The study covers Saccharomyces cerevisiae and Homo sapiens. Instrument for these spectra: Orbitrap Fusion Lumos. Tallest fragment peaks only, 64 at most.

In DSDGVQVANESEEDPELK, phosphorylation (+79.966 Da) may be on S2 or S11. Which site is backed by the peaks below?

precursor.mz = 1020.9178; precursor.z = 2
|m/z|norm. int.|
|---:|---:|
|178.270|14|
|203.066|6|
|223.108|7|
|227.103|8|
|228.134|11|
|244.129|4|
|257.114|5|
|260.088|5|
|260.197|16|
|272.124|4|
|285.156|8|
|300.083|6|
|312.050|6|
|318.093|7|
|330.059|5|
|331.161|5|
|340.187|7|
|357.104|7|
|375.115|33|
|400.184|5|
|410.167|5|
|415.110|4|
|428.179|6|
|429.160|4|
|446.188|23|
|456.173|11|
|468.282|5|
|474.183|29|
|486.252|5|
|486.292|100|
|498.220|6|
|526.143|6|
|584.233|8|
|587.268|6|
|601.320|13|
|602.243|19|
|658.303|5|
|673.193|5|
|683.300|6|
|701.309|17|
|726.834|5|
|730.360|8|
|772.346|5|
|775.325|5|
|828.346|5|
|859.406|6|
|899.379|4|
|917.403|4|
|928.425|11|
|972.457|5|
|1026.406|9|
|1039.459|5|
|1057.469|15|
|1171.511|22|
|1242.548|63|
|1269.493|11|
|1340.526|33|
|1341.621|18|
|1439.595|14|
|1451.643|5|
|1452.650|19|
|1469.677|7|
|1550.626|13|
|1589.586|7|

Modification at S11 explains b4 at 375.115, b5 at 474.183 and y11 at 1340.526; modification at S2 does not. Modified at S11: DSDGVQVANES(+79.97)EEDPELK.

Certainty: 99%
Annotated peaks: 260.197 is y2 | 486.292 is y4 | 601.320 is y5 | 730.360 is y6 | 859.406 is y7 | 1026.406 is y8 | 1269.493 is y10 | 1340.526 is y11 | 1439.595 is y12 | 203.066 is b2 | 318.093 is b3 | 375.115 is b4 | 474.183 is b5 | 602.243 is b6 | 701.309 is b7 | 772.346 is b8 | 468.282 is y4-H2O | 928.425 is y8-H3PO4 | 1057.469 is y9-H3PO4 | 1171.511 is y10-H3PO4 | 1242.548 is y11-H3PO4 | 1341.621 is y12-H3PO4 | 1469.677 is y13-H3PO4 | 1550.626 is y13-NH3 | 775.325 is y13-H2O 2+ | 300.083 is b3-H2O | 357.104 is b4-H2O | 456.173 is b5-H2O | 584.233 is b6-H2O | 683.300 is b7-H2O | 446.188 is a5 | 227.103 is int. PE | 228.134 is int. VQ | 260.088 is int. SDG | 272.124 is int. DGV | 285.156 is int. GVQ | 340.187 is int. PEL | 400.184 is int. DGVQ